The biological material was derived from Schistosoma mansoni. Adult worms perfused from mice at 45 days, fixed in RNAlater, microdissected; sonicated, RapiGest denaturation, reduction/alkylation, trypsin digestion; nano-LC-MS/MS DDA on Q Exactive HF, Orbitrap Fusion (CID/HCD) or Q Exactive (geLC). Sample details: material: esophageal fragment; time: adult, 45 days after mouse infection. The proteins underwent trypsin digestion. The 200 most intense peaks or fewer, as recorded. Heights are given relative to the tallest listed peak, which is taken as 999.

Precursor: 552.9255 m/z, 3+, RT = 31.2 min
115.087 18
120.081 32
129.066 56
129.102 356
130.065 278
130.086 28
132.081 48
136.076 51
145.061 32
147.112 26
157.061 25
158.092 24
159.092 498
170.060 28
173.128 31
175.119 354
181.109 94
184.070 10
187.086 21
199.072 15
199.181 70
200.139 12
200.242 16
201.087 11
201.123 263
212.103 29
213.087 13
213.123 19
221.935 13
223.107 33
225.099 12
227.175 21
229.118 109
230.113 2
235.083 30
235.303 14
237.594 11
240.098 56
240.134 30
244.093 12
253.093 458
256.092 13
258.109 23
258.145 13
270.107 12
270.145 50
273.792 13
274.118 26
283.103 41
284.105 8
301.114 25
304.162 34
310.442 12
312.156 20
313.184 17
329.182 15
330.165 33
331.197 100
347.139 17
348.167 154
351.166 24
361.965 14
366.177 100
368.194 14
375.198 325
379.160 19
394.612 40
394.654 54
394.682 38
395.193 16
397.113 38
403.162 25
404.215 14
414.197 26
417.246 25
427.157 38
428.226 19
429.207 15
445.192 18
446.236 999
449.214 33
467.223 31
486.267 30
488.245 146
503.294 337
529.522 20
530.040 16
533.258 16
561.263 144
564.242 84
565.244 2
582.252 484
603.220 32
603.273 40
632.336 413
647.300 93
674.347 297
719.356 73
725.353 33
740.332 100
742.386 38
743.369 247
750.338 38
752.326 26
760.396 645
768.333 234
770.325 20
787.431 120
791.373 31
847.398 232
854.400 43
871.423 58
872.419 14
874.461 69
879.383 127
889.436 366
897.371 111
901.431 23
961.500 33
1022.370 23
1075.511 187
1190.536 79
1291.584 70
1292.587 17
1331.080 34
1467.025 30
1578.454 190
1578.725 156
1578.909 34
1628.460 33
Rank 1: HDITDWEQEKAER (99%)
Modified residues: none
Error: +0.4 ppm
Matched intensity: 54%
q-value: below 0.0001
Taxon: Schistosoma mansoni
Assigned peaks: 158.092 [y1-NH3] | 159.092 [immonium W] | 175.119 [y1] | 200.139 [KA internal] | 201.087 [AE internal] | 201.123 [DI-CO internal] | 225.099 [a2] | 229.118 [DI internal] | 230.113 [EQ-CO internal] | 235.083 [b2-H2O] | 240.098 [EQ-H2O internal] | 240.134 [EK-H2O internal] | 253.093 [b2] | 258.109 [EQ internal] | 258.145 [EK internal] | 304.162 [y2] | 312.156 [DIT-H2O internal] | 329.182 [EKA internal] | 330.165 [DIT internal] | 348.167 [b3-H2O] | 366.177 [b3] | 375.198 [y3] | 403.162 [TDW internal] | 445.192 [DITD internal] | 449.214 [b4-H2O] | 467.223 [b4] | 486.267 [y4-NH3] | 503.294 [y4] | 564.242 [b5-H2O] | 565.244 [b5-H2O isotope] | 582.252 [b5] | 632.336 [y5] | 740.332 [a6] | 742.386 [y6-H2O] | 743.369 [y6-NH3] | 760.396 [y6] | 768.333 [b6] | 871.423 [y7-H2O] | 889.436 [y7] | 897.371 [b7] | 1075.511 [y8] | 1190.536 [y9] | 1291.584 [y10] | 1292.587 [y10 isotope]